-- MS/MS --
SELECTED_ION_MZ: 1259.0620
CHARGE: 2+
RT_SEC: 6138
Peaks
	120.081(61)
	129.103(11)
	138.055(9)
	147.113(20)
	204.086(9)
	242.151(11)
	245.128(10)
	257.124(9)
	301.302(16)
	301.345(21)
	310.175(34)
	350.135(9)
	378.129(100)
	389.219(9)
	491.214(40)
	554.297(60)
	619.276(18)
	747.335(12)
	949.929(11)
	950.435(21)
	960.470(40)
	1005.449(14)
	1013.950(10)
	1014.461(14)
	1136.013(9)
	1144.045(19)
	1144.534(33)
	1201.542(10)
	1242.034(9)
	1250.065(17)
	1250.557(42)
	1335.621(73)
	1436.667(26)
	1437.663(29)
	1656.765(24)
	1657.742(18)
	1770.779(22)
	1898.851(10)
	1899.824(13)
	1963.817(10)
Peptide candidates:
* DDFLQQNGYTPYDRFCPFYK [99%]
Formula: C117H157N27O34S
Error: -0.5 ppm
Matched intensity: 85%
Cleavages seen: 13 of 19
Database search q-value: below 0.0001
Protein match: V-type proton ATPase catalytic subunit A (Atp6v1a, P50516)
Position in protein: 517-536
Annotation: immonium F (120.081), y1-H2O (129.103), y1 (147.113), int LQ (242.151), int PF (245.128), int QQ (257.124), y2 (310.175), a3 (350.135), b3 (378.129), int FLQ (389.219), b4 (491.214), y4 (554.297), b5 (619.276), b6 (747.335), y15^2+ (949.929), y15^2+ 13C (950.435), y7 (960.470), y16-NH3^2+ (1005.449), y16^2+ (1013.950), y16^2+ 13C (1014.461), y18^2+ (1144.045), y19^2+ (1201.542), prec-H2O^2+ (1250.065), prec-NH3^2+ (1250.557), y10 (1335.621), y11 (1436.667), y11 13C (1437.663), y13 (1656.765), y14 (1770.779), y15 (1898.851), b16 (1963.817)

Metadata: Sample source (organism): Mus musculus. Digestion was done with trypsin. Peptides were fragmented with HCD and the spectra were recorded on Q Exactive HF.